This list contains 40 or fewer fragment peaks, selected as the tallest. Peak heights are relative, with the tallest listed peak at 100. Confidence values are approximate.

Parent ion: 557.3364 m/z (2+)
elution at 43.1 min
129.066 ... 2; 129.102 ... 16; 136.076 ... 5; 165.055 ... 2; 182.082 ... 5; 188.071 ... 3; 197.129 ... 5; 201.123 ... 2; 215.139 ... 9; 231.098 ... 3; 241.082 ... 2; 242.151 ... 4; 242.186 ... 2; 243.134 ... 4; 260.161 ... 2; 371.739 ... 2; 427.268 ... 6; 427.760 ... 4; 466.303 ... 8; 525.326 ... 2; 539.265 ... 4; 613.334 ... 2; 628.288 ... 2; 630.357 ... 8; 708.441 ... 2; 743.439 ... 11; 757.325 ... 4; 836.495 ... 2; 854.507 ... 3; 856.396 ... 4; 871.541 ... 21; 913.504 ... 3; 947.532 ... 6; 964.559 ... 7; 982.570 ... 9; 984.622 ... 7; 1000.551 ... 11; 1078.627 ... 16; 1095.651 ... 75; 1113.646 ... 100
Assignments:
| m/z | ion |
|---|---|
| 260.161 | y2 |
| 630.357 | y5 |
| 743.439 | y6 |
| 871.541 | y7 |
| 984.622 | y8 |
| 243.134 | b2 |
| 854.507 | b7 |
| 427.760 | b7++ |
| 982.570 | b8 |
| 242.151 | y2-H2O |
| 613.334 | y5-NH3 |
| 466.303 | b4-H2O |
| 708.441 | b6-H2O |
| 836.495 | b7-H2O |
| 964.559 | b8-H2O |
| 215.139 | a2 |
Candidates:
#1 ELKIKNQQL, 99%
Mods: none
Molecular formula: C49H88N14O15
Explained intensity: 27%
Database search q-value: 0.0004
Species: Homo sapiens
Observed mass: 1112.658 Da
Residues whose order the peaks leave open: K5-Q7

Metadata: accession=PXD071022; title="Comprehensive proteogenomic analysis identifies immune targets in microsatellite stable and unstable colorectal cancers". Sample origin: Homo sapiens. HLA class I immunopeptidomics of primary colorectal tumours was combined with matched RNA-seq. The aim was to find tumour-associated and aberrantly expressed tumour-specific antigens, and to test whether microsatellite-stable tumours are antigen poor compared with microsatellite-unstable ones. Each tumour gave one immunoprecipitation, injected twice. The sample: material: primary tumor tissue (colon); clinical group: colorectal signet ring cell carcinoma; extract: HLA class I peptides (W6/32 immunoprecipitation). Enzyme field: none; sample not digested. Data acquired on Orbitrap Ascend.